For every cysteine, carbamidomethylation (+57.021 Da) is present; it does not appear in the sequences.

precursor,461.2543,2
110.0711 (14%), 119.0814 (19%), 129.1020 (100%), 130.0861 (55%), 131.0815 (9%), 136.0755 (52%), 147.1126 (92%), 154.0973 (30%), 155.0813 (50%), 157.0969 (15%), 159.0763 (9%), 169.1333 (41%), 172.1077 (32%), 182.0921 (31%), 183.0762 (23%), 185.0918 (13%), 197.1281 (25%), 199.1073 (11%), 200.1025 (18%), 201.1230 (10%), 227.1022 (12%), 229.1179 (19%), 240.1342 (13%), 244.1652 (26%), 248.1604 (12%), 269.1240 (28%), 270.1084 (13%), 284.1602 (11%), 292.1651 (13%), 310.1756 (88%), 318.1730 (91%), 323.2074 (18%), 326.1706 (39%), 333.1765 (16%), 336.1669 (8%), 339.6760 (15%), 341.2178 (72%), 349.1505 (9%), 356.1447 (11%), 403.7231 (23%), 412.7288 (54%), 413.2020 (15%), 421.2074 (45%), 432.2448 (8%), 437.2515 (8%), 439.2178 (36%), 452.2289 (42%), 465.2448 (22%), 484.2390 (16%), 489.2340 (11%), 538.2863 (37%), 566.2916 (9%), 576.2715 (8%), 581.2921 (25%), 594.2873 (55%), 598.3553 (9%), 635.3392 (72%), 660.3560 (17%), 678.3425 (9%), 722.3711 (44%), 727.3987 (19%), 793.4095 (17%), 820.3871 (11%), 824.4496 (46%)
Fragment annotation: y1 +K at 147.1126; y2 +P at 244.1652; y3 +P at 341.2178; y5 +EK at 598.3553; y6 +E at 727.3987; y7 +P at 824.4496; y7^2 at 412.7288; b5 at 581.2921; b6 +P at 678.3425; b6^2 at 339.6760; y1-H2O at 129.1020; y1-NH3 at 130.0861; y3-H2O at 323.2074; y7-H2O^2 at 403.7231; int(PEE) at 356.1447; int(PEEK) at 484.2390
Suggested sequence: PPEEKPPK
Assignment confidence: 99%
Precursor mass error: -2.9 ppm | Matched intensity: 32% | Cleavages seen: 6 of 7 | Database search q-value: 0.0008 | From protein: Rod outer segment membrane protein 1 (ROM1, P52205) | Residues: 338-345 | Observed mass: 920.494 Da | Residues whose order the peaks leave open: E4-K5

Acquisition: The sample analysed here came from Bos taurus. Recorded for this sample: material: rod outer segment membranes. Proteolytic enzyme: trypsin. Spectra from Orbitrap Exploris 480, fragmentation method HCD.